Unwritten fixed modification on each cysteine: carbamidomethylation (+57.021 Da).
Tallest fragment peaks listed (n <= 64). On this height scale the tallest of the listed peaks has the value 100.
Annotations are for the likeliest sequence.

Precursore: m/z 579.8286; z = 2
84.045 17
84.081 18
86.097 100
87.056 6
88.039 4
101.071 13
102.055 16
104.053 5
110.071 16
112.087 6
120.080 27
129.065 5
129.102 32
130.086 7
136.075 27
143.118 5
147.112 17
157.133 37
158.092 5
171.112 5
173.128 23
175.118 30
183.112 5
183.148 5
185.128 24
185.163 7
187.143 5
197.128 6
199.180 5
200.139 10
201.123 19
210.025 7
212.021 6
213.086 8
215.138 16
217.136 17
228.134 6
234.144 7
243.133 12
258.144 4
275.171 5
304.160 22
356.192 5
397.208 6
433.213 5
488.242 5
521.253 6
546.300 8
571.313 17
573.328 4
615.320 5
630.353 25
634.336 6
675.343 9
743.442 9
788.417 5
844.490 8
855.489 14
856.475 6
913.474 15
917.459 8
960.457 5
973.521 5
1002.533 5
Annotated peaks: {"y1": 147.11, "y2": 275.17, "y5": 573.33, "y6": 630.35, "y7": 743.44, "y8": 844.49, "y9": 973.52, "b2": 185.13, "y1-H2O": 129.10, "y1-NH3": 130.09, "y2-NH3": 258.14, "b4-H2O": 397.21, "a2": 157.13, "int(NLQ)": 356.19, "imm. E-H2O": 84.05, "imm. K-NH3": 84.08, "imm. L/I": 86.10, "imm. N": 87.06, "imm. Q": 101.07, "imm. E": 102.06}
Call: ALETIGANLQK selected as M+1
Probability: 0.90
Chemical formula: C50H88N14O17
Backbone bonds with an ion: 7 of 10
Precursor neutral mass: 1157.643 Da (M+1 peak)
Order not fixed by the main ion series: A1-L2, A7-L9

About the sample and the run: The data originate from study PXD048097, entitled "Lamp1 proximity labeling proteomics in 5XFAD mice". Sample from Mus musculus. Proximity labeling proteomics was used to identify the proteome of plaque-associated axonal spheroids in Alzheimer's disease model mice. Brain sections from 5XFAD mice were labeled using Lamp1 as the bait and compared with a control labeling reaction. Sample details: treatment: proximity labeling with Lamp1 bait. enzyme=trypsin. Note that the data were acquired on Q Exactive with HCD fragmentation.